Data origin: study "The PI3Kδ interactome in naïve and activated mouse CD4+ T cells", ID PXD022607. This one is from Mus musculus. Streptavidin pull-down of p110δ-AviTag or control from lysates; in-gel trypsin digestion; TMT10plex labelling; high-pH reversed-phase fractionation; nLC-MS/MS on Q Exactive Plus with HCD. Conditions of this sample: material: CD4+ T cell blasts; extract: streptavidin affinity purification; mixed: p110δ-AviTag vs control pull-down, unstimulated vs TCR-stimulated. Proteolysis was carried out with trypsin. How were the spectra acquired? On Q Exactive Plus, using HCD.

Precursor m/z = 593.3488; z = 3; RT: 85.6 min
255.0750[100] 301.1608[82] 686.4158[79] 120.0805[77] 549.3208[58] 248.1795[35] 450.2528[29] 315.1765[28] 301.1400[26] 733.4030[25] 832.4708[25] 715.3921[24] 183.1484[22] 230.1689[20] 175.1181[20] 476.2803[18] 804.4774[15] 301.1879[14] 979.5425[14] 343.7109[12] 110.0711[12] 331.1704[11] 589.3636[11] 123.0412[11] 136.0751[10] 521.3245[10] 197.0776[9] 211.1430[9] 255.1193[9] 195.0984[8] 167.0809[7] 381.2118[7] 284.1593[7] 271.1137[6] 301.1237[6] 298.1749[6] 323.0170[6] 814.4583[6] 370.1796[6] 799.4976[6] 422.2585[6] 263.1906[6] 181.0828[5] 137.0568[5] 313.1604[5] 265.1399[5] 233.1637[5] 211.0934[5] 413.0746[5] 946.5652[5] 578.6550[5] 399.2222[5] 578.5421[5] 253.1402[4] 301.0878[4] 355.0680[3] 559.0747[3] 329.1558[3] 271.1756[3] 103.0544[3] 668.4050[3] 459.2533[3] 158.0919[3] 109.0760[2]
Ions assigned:
175.1181: y1+ +R
476.2803: y4+ +STI
589.3636: y5+ +I
686.4158: y6+ +P
343.7109: y6++
799.4976: y7+ +I
946.5652: y8+ +F
450.2528: b2+ +[TMT6plex]-GY
549.3208: b3+ +V
733.4030: b5+ +PS
832.4708: b6+ +V
979.5425: b7+ +F
158.0919: y1-NH3+
271.1756: y2-NH3+
459.2533: y4-NH3+
668.4050: y6-H2O+
715.3921: b5-H2O+
814.4583: b6-H2O+
422.2585: a2+
521.3245: a3+
804.4774: a6+
183.1484: int. IP-CO
211.1430: int. IP
284.1593: int. VPS
298.1749: int. PIS
399.2222: int. PIST
120.0805: F immonium
136.0751: Y immonium
230.1689: whole tag
Sequences that fit:
  [TMT6plex]-GYVPSVFIPISTIR (99%)
Modifications: a TMT 6/10/11-plex tag on the N-terminus
Molecular formula: C82[13C]4H137N18[15N]O21
Monoisotopic mass: 1777.0341 Da
Matched intensity: 54%
Cleavages seen: 9 of 13